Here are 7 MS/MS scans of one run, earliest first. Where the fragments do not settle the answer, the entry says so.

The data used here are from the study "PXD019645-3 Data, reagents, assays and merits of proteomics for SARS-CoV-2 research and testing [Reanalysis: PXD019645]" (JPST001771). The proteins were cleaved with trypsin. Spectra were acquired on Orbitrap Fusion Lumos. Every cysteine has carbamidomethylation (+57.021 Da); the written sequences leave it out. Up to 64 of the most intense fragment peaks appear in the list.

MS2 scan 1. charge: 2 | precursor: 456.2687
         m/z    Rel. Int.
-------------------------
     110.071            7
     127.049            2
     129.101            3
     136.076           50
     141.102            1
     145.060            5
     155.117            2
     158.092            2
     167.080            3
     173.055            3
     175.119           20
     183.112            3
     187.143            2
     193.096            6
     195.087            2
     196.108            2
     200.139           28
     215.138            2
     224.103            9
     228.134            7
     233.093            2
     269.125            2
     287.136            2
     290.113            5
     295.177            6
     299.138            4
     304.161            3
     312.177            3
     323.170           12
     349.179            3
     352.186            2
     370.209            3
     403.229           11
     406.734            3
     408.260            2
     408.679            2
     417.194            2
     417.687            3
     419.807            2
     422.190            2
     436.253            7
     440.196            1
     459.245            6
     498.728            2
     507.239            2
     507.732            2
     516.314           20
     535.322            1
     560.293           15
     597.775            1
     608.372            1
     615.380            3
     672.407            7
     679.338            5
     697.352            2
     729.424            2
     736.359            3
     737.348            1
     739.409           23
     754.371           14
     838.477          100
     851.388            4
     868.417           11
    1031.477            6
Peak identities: none
What it could be: unidentified

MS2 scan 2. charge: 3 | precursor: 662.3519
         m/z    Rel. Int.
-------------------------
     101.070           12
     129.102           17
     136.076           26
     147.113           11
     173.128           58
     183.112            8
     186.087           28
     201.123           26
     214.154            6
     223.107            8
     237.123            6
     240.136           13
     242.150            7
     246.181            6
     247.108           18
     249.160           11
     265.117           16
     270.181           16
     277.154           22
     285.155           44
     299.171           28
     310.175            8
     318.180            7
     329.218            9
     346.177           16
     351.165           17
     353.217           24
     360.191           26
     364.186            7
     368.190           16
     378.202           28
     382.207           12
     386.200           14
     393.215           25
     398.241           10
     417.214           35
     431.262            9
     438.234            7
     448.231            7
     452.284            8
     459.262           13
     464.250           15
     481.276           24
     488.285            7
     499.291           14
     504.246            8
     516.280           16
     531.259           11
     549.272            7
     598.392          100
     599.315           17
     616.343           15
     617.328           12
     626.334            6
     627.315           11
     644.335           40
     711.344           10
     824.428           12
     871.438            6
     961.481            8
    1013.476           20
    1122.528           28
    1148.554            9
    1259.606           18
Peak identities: none
What it could be: no reliable match

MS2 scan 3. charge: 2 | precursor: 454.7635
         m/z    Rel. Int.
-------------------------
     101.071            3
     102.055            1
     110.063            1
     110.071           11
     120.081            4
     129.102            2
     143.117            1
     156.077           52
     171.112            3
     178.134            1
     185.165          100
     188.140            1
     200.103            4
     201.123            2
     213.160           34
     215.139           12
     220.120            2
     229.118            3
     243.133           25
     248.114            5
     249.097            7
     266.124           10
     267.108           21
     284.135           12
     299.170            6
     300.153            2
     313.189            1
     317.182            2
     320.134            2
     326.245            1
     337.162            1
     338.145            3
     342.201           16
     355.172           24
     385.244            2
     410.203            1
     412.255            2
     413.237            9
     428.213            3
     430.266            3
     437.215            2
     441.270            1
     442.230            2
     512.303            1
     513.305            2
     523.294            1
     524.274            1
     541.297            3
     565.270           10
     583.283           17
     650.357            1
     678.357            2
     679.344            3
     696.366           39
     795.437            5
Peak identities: none
What it could be: not identified

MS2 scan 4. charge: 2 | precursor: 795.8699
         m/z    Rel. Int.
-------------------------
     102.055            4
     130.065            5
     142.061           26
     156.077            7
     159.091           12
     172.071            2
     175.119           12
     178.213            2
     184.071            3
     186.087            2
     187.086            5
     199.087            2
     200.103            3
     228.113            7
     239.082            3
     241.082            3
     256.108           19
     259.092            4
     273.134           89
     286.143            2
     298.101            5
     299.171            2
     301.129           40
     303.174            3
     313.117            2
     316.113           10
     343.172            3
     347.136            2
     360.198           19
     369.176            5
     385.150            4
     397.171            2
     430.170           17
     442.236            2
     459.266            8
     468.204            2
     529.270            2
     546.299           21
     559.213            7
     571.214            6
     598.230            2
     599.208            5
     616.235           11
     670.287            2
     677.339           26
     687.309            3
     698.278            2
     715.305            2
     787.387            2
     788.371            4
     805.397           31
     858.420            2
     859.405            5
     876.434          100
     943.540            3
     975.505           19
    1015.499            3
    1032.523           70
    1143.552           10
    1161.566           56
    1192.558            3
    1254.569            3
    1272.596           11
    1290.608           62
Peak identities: none
What it could be: unassigned

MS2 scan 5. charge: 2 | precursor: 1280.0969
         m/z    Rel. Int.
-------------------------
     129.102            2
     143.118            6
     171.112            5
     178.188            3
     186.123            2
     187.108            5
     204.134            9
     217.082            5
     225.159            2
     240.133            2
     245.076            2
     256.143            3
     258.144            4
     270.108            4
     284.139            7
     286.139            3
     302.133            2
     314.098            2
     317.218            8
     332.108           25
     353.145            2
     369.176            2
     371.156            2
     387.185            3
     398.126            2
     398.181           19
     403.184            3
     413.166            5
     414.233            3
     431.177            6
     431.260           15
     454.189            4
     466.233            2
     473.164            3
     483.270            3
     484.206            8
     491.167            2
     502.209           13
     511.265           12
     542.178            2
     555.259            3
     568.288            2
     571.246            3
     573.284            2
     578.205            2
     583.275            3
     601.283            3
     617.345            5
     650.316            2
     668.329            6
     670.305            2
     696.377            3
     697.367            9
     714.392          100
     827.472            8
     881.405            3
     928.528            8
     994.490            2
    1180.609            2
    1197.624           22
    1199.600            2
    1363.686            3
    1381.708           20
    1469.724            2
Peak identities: none
What it could be: unknown

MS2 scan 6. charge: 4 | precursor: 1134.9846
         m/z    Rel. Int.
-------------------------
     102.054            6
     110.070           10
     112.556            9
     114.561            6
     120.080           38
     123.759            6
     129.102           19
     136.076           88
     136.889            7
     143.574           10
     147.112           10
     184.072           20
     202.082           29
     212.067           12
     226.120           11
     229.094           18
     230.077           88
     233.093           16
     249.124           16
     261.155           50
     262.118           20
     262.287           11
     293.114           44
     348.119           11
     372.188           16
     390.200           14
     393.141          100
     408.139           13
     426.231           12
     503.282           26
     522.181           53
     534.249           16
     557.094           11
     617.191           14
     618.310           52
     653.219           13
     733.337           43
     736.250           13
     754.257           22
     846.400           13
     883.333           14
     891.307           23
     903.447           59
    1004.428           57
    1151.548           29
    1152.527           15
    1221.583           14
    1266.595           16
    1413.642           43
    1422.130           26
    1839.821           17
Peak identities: none
What it could be: unassigned

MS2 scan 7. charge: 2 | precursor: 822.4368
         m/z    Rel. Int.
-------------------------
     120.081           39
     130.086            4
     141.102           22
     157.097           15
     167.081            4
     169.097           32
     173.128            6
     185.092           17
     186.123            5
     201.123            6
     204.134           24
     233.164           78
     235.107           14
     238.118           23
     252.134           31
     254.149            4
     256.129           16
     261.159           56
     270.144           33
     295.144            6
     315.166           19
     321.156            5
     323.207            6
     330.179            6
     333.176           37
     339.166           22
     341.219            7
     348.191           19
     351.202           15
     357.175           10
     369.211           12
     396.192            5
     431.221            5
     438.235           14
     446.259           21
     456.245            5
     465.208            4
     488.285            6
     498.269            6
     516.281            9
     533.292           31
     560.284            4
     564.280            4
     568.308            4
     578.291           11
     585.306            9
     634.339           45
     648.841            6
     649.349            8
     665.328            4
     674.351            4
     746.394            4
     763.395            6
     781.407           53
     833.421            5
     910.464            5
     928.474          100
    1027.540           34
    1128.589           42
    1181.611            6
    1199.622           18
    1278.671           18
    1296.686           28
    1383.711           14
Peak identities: none
What it could be: unknown